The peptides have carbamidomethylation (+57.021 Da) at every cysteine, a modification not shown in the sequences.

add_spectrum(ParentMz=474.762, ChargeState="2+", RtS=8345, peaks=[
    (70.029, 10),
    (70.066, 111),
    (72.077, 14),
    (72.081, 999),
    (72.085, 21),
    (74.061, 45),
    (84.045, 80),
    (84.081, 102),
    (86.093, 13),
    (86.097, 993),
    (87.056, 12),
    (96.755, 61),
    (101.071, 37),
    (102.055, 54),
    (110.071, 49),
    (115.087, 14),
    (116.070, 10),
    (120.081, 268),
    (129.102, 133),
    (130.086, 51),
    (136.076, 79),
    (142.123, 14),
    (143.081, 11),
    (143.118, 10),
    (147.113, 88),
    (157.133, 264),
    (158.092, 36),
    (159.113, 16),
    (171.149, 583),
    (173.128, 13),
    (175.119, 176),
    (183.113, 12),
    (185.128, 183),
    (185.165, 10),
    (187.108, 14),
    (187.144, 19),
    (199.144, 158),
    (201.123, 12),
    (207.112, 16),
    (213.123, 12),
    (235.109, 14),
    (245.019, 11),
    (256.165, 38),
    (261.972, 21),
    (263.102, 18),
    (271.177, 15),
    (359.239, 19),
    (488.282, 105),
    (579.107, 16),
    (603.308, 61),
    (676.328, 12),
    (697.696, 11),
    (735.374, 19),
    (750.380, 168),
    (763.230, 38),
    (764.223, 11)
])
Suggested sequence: VVFDEAIR
Confidence in the match: high
PTMs: none; Elemental formula: C43H69N11O13; Theoretical neutral mass: 947.5076 Da; Share of listed intensity explained: 78%; Bonds covered: 5 of 7; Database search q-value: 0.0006; Order taken from the database: A6-I7
Peak identities: 175.119 -> y1; 359.239 -> y3; 488.282 -> y4; 603.308 -> y5; 750.380 -> y6; 199.144 -> b2; 158.092 -> y1-NH3; 271.177 -> y2-NH3; 171.149 -> a2; 157.133 -> internal AI-CO; 185.128 -> internal AI; 235.109 -> internal FD-CO; 263.102 -> internal FD; 72.081 -> Imm-V; 84.045 -> Imm-E-H2O; 86.097 -> Imm-L/I; 102.055 -> Imm-E; 120.081 -> Imm-F

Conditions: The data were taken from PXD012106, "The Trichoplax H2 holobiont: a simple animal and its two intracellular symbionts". Sample organism: Trichoplax sp. H2. Sample details: material: whole animals. Proteins were digested with trypsin. Measured on Q Exactive (HCD).